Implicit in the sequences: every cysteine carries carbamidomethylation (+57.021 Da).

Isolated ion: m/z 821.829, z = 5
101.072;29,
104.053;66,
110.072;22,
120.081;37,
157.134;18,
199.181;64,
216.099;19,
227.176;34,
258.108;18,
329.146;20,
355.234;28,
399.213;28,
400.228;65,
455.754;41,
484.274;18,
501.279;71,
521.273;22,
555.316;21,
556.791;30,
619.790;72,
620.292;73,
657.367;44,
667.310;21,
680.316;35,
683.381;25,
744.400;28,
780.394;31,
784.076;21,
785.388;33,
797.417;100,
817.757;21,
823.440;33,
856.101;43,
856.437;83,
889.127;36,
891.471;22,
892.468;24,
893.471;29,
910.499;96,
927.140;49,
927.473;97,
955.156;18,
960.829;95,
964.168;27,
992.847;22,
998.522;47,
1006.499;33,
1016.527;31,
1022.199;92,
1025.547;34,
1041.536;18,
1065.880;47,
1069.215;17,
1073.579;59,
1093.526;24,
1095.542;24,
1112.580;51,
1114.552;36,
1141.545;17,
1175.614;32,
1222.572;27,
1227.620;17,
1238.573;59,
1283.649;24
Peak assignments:
797.417  b7+
927.473  y26+++ iso1
910.499  b8+
960.829  y27+++
1022.199  y29+++
856.437  y24+++ iso1
501.279  y4+
104.053  imm. M
400.228  y3+
199.181  a2+
1112.580  b10+
927.140  y26+++
1065.880  y30+++
998.522  y28+++
657.367  y6+
856.101  y24+++
120.081  imm. F
889.127  y25+++
680.316  y12++
227.176  b2+
785.388  y14++
1006.499  y9+
1175.614  y22++
780.394  b7-NH3+
893.471  b8-NH3+
101.072  imm. Q
744.400  y7+
355.234  b3+
1222.572  y11+
683.381  b6+
1093.526  y10+
1095.542  b10-NH3+
1283.649  y24++
892.468  y8+ iso1
891.471  y8+
110.072  imm. H
784.076  y22+++
555.316  b5+
817.757  y23+++
329.146  QEA internal
216.099  TN internal
258.108  QE internal
484.274  b4+
1041.536  b9+
Best match: ILQEAQNLMALTNVDTPLKGGLNTPLHESDFSGVTPQR [99%]
Modifications: none
Molecular formula: C178H290N50O59S
Matched intensity: 73%
Protein match: Cell division cycle 5-like protein (CDC5L, Q99459)
Taxon: Homo sapiens
Order not shown by the fragments: P17-T24, P25-L26, G33-V34, P36-R38

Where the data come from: The sample material stems from Homo sapiens. Experimental condition: extract: whole proteome; method: triplex SILAC (light/medium/heavy), basic reversed-phase fractionation, Q Exactive; silac mix: light DMSO, medium lenalidomide 1 uM, heavy lenalidomide 10 uM; fraction: 07. Digest: trypsin. The experiment used HCD for fragmentation.